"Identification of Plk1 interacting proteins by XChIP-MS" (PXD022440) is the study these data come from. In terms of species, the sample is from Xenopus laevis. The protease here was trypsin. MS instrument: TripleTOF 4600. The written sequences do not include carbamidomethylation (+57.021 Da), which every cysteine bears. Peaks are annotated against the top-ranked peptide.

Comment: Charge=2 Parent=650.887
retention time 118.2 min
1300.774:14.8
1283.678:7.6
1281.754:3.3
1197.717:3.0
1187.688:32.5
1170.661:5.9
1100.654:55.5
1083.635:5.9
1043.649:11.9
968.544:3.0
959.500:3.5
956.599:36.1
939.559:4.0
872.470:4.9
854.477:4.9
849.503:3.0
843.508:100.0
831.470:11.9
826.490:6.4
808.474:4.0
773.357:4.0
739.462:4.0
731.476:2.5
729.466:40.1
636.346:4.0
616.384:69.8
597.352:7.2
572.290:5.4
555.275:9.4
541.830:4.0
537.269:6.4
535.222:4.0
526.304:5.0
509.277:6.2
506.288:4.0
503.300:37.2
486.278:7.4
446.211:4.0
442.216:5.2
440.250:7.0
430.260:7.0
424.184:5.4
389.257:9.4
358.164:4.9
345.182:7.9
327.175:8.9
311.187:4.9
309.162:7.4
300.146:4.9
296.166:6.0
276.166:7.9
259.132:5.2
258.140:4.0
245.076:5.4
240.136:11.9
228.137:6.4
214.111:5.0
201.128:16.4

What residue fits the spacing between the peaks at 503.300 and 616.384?
The gap amounts to 113.084; the matching residue is leucine or isoleucine (L/I) at residue mass 113.084.

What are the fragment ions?
201.128 -> b2 | 228.137 -> internal IN | 240.136 -> b3-H2O | 276.166 -> y2 | 327.175 -> b4-H2O | 345.182 -> b4 | 389.257 -> y3 | 440.250 -> b5-H2O | 486.278 -> y4-NH3 | 503.300 -> y4 | 541.830 -> y10-H2O^2 | 555.275 -> b6-NH3 | 616.384 -> y5 | 729.466 -> y6 | 826.490 -> y7-NH3 | 843.508 -> y7 | 939.559 -> y8-NH3 | 956.599 -> y8 | 1043.649 -> y9 | 1083.635 -> y10-NH3 | 1100.654 -> y10 | 1170.661 -> y11-NH3 | 1187.688 -> y11 | 1300.774 -> prec

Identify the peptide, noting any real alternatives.
1. LSGSINLLNLTR (99%)

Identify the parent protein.
Small ribosomal subunit protein uS5m (mrps5.L, A0A1L8G7F0), residues 306 to 317.

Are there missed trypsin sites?
None were missed.

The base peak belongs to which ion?
The ion observed at m/z 843.508 is y7. It represents the last 7 residues (NLLNLTR), charge 1+.